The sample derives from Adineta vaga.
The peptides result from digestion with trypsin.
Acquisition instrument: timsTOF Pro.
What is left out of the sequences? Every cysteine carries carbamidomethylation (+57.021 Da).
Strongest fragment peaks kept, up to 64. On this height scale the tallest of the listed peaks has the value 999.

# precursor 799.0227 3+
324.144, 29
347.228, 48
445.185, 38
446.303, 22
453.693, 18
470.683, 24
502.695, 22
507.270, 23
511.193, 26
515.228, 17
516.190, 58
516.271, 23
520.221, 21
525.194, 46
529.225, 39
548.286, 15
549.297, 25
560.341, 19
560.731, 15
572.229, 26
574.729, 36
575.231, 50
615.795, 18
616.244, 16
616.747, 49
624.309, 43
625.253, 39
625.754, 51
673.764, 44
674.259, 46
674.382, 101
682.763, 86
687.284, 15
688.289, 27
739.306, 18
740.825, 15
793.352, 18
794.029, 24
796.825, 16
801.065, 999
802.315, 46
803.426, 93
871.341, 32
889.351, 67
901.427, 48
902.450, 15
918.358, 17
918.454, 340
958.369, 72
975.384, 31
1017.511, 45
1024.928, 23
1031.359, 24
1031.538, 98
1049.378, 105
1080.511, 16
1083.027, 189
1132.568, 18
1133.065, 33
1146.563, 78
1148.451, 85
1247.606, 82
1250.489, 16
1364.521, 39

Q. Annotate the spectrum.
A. 347.228 (y3+) | 446.303 (y4+) | 560.341 (y5+) | 674.382 (y6+) | 803.426 (y7+) | 918.454 (y8+) | 1031.538 (y9+) | 516.271 (y9++) | 1146.563 (y10+) | 1247.606 (y11+) | 624.309 (y11++) | 324.144 (b2+) | 687.284 (b5+) | 802.315 (b6+) | 889.351 (b7+) | 1049.378 (b8+) | 525.194 (b8++) | 1148.451 (b9+) | 574.729 (b9++) | 625.253 (b10++) | 1364.521 (b11+) | 682.763 (b11++) | 739.306 (b12++) | 796.825 (b13++) | 918.358 (b15++) | 975.384 (b16++) | 1024.928 (b17++) | 901.427 (y8-NH3+) | 507.270 (y9-H2O++) | 615.795 (y11-NH3++) | 871.341 (b7-H2O+) | 1031.359 (b8-H2O+) | 516.190 (b8-H2O++) | 616.244 (b10-H2O++) | 673.764 (b11-H2O++) | 793.352 (precursor-NH3+++) | 575.231 (b9++ isotope) | 625.754 (b10++ isotope) | 674.259 (b11-H2O++ isotope)

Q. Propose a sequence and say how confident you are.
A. WHTFDDSCVTDIDENNVISK
Assignment confidence: 0.99

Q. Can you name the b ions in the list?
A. b2, b5, b6, b7, b8, b9, b10, b11, b12, b13, b15, b16 and b17.

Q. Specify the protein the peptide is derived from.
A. Ubiquitin carboxyl-terminal hydrolase (OKA104_LOCUS7651, A0A818PHF7, Adineta steineri), residues 809 to 828 (other genes whose proteins hold it: 5).

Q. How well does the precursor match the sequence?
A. The m/z should be 799.0217 in theory, so the error is +1.2 ppm.

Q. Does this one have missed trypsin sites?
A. No, none.